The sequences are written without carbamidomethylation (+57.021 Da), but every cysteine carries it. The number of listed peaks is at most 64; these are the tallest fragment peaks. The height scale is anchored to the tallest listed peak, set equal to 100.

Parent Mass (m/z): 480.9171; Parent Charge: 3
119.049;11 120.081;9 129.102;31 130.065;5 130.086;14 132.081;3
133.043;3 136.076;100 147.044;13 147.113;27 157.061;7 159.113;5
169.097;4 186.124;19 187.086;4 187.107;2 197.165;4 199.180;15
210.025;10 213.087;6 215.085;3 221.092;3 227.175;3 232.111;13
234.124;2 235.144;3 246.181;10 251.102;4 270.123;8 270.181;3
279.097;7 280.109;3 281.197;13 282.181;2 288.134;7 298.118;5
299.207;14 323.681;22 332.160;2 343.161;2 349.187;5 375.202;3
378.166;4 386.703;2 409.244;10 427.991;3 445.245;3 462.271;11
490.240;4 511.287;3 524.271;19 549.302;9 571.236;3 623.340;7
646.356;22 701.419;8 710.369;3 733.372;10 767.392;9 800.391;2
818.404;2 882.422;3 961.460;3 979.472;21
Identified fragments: y1 +K = 147.113 | y2 +V = 246.181 | y3 +Y = 409.244 | y4 +D = 524.271 | y5 +V = 623.340 | y6 +S = 710.369 | y7 +G = 767.392 | y8 +D = 882.422 | y9 +P = 979.472 | y9^2 = 490.240 | b2 +YG = 221.092 | b3 +K = 349.187 | b4 +L = 462.271 | b8 = 818.404 | y1-18 = 129.102 | y1-17 = 130.086 | y9-18 = 961.460 | b3-17 = 332.160 | b4-17 = 445.245 | b8-18 = 800.391 | internal SV-28 = 159.113 | internal SV-18 = 169.097 | internal GK = 186.124 | internal SV = 187.107 | internal PD = 213.087 | internal DY-28 = 251.102 | internal DY = 279.097 | internal GKL = 299.207 | internal VDY = 378.166 | internal PDGSVD = 571.236 | Imm-Y = 136.076
Matches:
* YGKLPDGSVDYVK: 99%
PTMs: none | Molecular formula: C66H101N15O21 | Calculated monoisotopic mass: 1439.7296 Da | Precursor mass error: -0.1 ppm | Intensity explained: 61% | Bonds covered: 11 of 12 | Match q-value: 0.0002 | Species: Porites lobata | Neutral mass: 1439.729 Da | Residues the ladder does not order: Y1-G2

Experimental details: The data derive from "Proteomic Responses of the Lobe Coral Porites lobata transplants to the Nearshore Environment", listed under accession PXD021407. Taxon: Porites lobata. Sample conditions: material: coral fragment; extract: host S9 post-mitochondrial protein fraction, tryptic digest. Proteins were digested with trypsin. Mass spectrometer: Q Exactive. Fragmentation method: HCD.